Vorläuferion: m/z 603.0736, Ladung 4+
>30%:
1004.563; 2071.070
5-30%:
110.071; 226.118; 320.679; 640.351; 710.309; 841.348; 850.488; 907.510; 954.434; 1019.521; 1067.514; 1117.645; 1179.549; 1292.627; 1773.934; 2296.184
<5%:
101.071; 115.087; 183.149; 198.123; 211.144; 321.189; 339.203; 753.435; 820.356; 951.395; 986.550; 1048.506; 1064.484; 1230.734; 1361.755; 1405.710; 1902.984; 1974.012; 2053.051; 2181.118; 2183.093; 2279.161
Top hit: LPQPAESSTHMLLPGPLHSLQR (confidence 99%)
Mods: none
Molecular formula: C106H173N31O31S
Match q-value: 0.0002
Explained peaks:
101.071	immonium Q
110.071	immonium H
183.149	a2
198.123	PQ-CO internal
211.144	b2
226.118	PQ internal
320.679	y5(2+)
321.189	b3-H2O
339.203	b3
640.351	y5
753.435	y6
850.488	y7
907.510	y8
986.550	y9-H2O
1004.563	y9
1048.506	b10
1117.645	y10
1179.549	b11
1230.734	y11
1292.627	b12
1405.710	b13
1773.934	y16
1902.984	y17
1974.012	y18
2053.051	y19-H2O
2071.070	y19
2181.118	y20-H2O
2279.161	y21-NH3
2296.184	y21

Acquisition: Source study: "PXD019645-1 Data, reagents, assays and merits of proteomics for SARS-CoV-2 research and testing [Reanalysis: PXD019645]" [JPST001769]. Enzymatic digestion was performed using trypsin. Measurements were performed with Orbitrap Fusion Lumos as the instrument.